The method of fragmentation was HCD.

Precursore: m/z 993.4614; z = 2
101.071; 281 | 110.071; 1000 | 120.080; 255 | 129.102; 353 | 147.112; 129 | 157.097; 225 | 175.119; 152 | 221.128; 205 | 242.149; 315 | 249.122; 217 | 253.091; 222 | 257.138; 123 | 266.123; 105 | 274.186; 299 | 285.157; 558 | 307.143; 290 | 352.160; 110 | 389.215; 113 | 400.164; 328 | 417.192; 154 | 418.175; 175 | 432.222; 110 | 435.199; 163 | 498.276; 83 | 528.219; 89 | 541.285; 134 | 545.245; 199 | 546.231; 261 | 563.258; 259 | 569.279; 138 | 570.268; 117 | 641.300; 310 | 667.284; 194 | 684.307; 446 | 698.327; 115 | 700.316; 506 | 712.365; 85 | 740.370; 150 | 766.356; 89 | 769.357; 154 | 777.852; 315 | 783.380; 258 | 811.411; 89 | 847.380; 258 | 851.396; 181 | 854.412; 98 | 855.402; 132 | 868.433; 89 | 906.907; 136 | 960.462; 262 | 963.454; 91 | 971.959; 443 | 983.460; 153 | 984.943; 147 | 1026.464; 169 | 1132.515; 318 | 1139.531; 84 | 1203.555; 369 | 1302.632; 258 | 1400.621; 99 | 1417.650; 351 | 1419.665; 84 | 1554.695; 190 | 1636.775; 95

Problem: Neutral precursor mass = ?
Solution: (m/z − 1.00728) × 2 = 1984.908 Da.

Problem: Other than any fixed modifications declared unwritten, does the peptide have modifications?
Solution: Yes. Modification entry: carbamylation on the N-terminus and carbamidomethylation on C15.

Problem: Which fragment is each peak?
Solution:
147.112	y1
307.143	y2
435.199	y3
563.258	y4
700.316	y5
847.380	y6
960.462	y7
1132.515	y9
1203.555	y10
1302.632	y11
1417.650	y12
1554.695	y13
777.852	y13^2
851.396	y14^2
157.097	b1
285.157	b2
432.222	b3
569.279	b4
684.307	b5
783.380	b6
854.412	b7
1026.464	b9
1139.531	b10
570.268	b10^2
417.192	y3-18
418.175	y3-17
545.245	y4-18
546.231	y4-17
1400.621	y12-17
769.357	y13-17^2
906.907	y15-17^2
667.284	b5-17
766.356	b6-17
129.102	a1
541.285	a4
984.943	precursor-17^2
253.091	internal-HD
266.123	internal-HQ
352.160	internal-HDV
528.219	internal-QFHD
101.071	immonium Q
110.071	immonium H
120.080	immonium F

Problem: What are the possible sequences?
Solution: (+43.01)-LQFHDVAGDIFHQQC(+57.02)K, probability 99%

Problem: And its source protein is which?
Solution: Glucose-6-phosphate 1-dehydrogenase (G6PD, P11413), residues 371 to 386.

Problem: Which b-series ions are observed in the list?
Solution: b1, b2, b3, b4, b5, b6, b7, b9 and b10.

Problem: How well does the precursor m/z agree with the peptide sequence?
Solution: Compared with the calculated m/z (993.4680), the error amounts to -6.6 ppm.

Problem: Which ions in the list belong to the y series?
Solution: y1, y2, y3, y4, y5, y6, y7, y9, y10, y11, y12, y13 and y14.